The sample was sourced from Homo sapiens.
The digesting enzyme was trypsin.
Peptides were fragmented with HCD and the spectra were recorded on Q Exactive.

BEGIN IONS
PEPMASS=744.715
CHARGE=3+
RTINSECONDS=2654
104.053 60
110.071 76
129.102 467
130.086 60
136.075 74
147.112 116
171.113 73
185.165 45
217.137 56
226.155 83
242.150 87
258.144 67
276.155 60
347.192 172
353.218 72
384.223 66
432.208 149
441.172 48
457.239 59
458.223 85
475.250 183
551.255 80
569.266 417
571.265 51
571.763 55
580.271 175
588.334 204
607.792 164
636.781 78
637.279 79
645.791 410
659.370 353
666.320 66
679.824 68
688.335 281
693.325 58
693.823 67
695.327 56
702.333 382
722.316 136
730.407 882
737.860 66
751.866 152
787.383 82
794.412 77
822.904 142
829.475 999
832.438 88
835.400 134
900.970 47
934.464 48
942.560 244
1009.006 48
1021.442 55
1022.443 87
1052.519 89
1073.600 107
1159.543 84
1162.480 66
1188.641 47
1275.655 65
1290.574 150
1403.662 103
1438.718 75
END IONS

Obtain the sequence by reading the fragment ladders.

Charge 3+ and m/z 744.715 put the neutral mass of the precursor at 2231.123 Da.

Series: y; read from: C-terminus; start: water plus a proton (19.018):
y1 147.112: +128.094 = K
y2 276.155: +129.043 = E
y3 347.192: +71.037 = A
y4 475.250: +128.058 = Q
y5 588.334: +113.084 = L/I
y6 659.370: +71.036 = A
y7 730.407: +71.037 = A
y8 829.475: +99.068 = V
y9 942.560: +113.085 = L/I
y10 1073.600: +131.040 = M
y12 1275.655: +202.055 = a mass that would fit D + S
y13 1438.718: +163.063 = Y
Step from the final y ion to the whole peptide (MH+): 793.41 = a stretch that the mass alone does not identify

With a proton (1.007) as the starting point, the b ladder from the N-terminus reads:
b(n) 432.208: +431.201 = a stretch that the mass alone does not identify
b(n) 569.266: +137.058 = H
b(n) 666.320: +97.054 = P
b(n) 794.412: +128.092 = K
b(n) 1159.543: +365.131 = a stretch that the mass alone does not identify
b(n) 1290.574: +131.031 = M
b(n) 1403.662: +113.088 = L/I

What the steps support is [431.201 Da]HPKY[202.055 Da]MLVAALQAEK; they leave the rest open. Leu and Ile weigh the same, so both are written L.

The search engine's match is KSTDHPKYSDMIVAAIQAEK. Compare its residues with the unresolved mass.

431.201: KSTD, 431.202 by calculation
202.055: SD, 202.059 by calculation
Calculated mass 2231.126 Da; observed 2231.123 Da.

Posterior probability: 0.99
Fragment matches:
104.05	imm(M)
110.07	imm(H)
129.10	y1-H2O
130.09	y1-NH3
136.08	imm(Y)
147.11	y1
171.11	internal VA
226.16	internal PK
242.15	internal IQ
258.14	y2-H2O
276.16	y2
347.19	y3
384.22	internal AAIQ
432.21	b4
441.17	internal STDH
457.24	y4-H2O
458.22	y4-NH3
475.25	y4
551.26	b5-H2O
569.27	b5
571.27	b10-H2O²⁺
571.76	b10-NH3²⁺
580.27	b10²⁺
588.33	y5
636.78	b11-H2O²⁺
637.28	b11-NH3²⁺
645.79	b11²⁺
659.37	y6
666.32	b6
693.33	b12-H2O²⁺
693.82	b12-NH3²⁺
702.33	b12²⁺
722.32	internal PKYSDM
730.41	y7
751.87	b13²⁺
787.38	b14²⁺
794.41	b7
822.90	b15²⁺
829.48	y8
832.44	y15²⁺
900.97	y16²⁺
934.46	b17-H2O²⁺
942.56	y9
1009.01	y18²⁺
1052.52	y19²⁺
1073.60	y10
1159.54	b10
1275.66	y12
1290.57	b11
1403.66	b12
1438.72	y13